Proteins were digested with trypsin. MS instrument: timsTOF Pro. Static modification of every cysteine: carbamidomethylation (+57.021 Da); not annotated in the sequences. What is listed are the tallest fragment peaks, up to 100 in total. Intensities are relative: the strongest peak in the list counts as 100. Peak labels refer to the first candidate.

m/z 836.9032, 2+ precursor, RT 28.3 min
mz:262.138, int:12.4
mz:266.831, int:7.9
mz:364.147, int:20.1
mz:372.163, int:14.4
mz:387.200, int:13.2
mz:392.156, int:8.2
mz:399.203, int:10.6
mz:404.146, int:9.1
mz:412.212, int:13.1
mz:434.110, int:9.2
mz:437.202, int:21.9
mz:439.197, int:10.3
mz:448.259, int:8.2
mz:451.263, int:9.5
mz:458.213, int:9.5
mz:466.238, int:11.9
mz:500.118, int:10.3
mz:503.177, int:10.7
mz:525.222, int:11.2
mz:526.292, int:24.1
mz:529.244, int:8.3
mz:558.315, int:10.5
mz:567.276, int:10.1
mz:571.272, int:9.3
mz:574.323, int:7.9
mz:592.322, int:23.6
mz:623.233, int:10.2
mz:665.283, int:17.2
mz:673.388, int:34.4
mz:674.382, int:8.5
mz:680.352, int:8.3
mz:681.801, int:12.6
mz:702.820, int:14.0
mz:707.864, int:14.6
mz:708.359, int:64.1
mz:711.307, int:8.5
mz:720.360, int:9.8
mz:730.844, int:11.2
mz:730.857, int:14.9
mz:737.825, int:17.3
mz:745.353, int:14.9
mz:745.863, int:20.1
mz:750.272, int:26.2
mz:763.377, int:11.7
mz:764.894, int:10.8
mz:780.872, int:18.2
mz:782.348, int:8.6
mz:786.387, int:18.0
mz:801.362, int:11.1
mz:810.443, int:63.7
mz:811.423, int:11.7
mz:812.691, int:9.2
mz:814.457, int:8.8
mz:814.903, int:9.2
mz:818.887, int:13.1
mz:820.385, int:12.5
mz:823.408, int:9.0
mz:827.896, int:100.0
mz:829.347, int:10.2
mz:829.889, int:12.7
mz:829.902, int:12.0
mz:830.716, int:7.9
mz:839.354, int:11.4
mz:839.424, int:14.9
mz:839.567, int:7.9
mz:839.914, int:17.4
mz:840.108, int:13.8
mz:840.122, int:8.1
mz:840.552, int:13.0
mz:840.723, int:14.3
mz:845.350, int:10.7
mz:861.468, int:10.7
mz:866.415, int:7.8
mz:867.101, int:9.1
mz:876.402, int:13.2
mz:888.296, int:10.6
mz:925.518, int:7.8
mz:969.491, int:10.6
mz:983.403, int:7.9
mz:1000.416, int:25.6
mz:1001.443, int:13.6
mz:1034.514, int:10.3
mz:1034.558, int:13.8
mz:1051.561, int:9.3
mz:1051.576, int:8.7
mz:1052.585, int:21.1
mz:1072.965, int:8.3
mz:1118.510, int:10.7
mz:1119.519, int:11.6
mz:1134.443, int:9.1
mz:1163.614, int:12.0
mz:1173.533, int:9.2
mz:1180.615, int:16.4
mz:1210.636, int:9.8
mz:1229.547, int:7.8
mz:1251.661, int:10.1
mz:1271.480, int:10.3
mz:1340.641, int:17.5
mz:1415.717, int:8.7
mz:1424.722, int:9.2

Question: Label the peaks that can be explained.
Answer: precursor-H2O++ = 827.896 | y7 = 810.443 | y6 = 673.388 | b8 = 1000.416 | y9++ = 526.292 | int. EYA = 364.147 | b11 = 1340.641 | y10 = 1180.615 | y12++ = 707.864 | y9-NH3 = 1034.558 | y2 = 262.138 | y10-NH3 = 1163.614 | y13-H2O++ = 763.377 | b7-H2O = 845.350 | y11 = 1251.661 | b3-H2O = 404.146 | y9 = 1051.576 | y5 = 574.323 | b8-NH3 = 983.403

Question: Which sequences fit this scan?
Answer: EEYAEQLHVQLADK (almost certain, 99%)

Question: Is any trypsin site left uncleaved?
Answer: None.

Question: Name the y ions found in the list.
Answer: y2, y5, y6, y7, y9, y10, y11 and y12.

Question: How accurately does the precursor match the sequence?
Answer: Calc. m/z 836.9125, error -11.1 ppm.